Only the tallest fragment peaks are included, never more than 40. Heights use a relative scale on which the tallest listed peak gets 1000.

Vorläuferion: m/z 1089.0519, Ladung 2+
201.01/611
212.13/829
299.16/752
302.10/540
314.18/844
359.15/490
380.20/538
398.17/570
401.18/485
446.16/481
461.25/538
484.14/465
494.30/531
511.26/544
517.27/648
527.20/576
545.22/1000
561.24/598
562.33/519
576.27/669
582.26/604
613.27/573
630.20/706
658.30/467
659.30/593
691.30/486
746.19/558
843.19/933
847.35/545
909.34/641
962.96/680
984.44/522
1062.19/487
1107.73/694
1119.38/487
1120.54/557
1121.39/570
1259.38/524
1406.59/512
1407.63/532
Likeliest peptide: FPNSVIIASEPLFADDWQK
Confidence: firm
Close rivals: none
Modifications: none; Theoretical neutral mass: 2176.0841 Da; Precursor error: +2.4 ppm; Matched intensity: 29%; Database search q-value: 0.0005; Source protein: Glutamine amidotransferase type-2 domain-containing protein (Tery_2254, Q112U1); Organism: Trichodesmium erythraeum
Matched peaks: 359.15 is b3; 446.16 is b4; 461.25 is y3; 527.20 is b5-H2O; 545.22 is b5; 576.27 is y4; 658.30 is b6; 691.30 is y5; 909.34 is y7; 1119.38 is y9; 1406.59 is y12; 1407.63 is y12 iso1

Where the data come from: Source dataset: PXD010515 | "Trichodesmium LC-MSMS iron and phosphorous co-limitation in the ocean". The sample was prepared from Trichodesmium erythraeum IMS101. Experimental condition: strain: IMS101. The proteins had been digested by trypsin. Mass spectrometer: Orbitrap Fusion. Fragment masses are of low resolution, good to about 0.5 m/z.